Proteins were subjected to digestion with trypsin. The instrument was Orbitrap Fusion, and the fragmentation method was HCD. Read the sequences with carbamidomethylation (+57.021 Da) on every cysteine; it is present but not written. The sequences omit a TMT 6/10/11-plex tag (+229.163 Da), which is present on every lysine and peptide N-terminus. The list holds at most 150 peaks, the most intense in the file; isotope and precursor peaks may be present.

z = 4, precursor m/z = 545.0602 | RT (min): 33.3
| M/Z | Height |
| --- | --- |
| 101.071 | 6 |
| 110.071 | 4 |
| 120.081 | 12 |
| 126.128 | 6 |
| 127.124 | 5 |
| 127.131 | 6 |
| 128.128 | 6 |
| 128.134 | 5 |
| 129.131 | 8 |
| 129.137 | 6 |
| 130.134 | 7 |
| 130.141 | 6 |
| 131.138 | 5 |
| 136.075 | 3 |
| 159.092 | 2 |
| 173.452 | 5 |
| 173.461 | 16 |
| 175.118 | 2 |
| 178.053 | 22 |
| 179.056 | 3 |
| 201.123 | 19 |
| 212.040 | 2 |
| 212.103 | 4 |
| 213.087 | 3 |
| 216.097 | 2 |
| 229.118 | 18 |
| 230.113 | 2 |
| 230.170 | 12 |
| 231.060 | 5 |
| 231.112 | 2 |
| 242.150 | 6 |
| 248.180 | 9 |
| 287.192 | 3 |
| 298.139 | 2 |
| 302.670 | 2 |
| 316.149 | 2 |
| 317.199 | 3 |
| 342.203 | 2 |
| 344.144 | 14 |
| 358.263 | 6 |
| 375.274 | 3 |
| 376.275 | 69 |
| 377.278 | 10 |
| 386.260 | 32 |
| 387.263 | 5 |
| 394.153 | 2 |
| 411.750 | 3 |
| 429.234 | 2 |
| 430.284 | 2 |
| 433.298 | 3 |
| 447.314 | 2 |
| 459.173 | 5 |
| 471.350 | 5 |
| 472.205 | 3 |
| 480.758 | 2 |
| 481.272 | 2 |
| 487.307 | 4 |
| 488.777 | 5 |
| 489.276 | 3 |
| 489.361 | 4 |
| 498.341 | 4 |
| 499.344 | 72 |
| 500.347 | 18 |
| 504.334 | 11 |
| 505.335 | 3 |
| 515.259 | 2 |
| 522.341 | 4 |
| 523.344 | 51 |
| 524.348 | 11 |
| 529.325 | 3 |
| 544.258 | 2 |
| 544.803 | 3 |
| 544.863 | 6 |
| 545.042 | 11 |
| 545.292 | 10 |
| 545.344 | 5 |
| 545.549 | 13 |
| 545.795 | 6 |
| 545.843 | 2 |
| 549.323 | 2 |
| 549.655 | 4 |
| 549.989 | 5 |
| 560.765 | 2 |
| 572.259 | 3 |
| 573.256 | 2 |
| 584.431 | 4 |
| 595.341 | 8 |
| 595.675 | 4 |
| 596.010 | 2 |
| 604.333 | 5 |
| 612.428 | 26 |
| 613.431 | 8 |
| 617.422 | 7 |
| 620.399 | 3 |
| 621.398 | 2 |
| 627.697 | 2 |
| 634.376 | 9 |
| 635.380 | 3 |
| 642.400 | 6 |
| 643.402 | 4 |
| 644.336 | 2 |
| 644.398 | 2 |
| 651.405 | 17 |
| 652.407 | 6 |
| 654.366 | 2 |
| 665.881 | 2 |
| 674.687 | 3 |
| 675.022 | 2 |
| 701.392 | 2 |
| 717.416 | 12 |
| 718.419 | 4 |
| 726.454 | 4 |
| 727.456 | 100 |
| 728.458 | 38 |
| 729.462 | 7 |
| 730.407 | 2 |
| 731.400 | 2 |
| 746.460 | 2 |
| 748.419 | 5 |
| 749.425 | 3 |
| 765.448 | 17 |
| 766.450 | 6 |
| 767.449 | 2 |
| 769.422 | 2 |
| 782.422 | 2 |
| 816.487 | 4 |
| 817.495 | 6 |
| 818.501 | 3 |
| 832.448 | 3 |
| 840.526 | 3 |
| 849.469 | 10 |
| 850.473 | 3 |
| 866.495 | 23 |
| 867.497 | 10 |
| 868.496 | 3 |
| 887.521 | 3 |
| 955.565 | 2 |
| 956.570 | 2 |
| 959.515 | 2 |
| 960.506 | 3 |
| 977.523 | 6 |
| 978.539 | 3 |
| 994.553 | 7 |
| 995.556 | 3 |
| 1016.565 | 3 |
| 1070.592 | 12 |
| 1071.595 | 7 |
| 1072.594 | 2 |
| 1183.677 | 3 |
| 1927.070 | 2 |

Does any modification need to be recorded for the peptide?
No modifications to list.

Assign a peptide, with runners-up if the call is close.
GVLLDIDDLQTNQFK (near certain)

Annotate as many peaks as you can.
376.275,y1
523.344,y2
651.405,y3
765.448,y4
866.495,y5
994.553,y6
287.192,b1
386.260,b2
499.344,b3
612.428,b4
727.456,b5
955.565,b7
1070.592,b8
1183.677,b9
505.335,y2-H2O
634.376,y3-NH3
748.419,y4-NH3
849.469,y5-NH3
977.523,y6-NH3
488.777,y6-H2O^2+
358.263,a2
471.350,a3
584.431,a4
201.123,internal LD-CO
212.103,internal QT-H2O
216.097,internal TN
229.118,internal LD
230.113,internal QT
231.060,internal DD
242.150,internal LQ
342.203,internal LLD
344.144,internal DID
459.173,internal DIDD
472.205,internal DDLQ
101.071,Q immonium
120.081,F immonium
230.170,tag ion
126.128,tag reporter
127.124,tag reporter
127.131,tag reporter
128.128,tag reporter
128.134,tag reporter
129.131,tag reporter
129.137,tag reporter
130.134,tag reporter
130.141,tag reporter
131.138,tag reporter
377.278,y1 iso1
387.263,b2 iso1
489.276,y6-H2O^2+ iso1
500.347,b3 iso1
524.348,y2 iso1
613.431,b4 iso1
635.380,y3-NH3 iso1
652.407,y3 iso1
728.458,b5 iso1
729.462,b5 iso2
749.425,y4-NH3 iso1
766.450,y4 iso1
767.449,y4 iso2
850.473,y5-NH3 iso1
867.497,y5 iso1
868.496,y5 iso2
956.570,b7 iso1
995.556,y6 iso1
1071.595,b8 iso1
1072.594,b8 iso2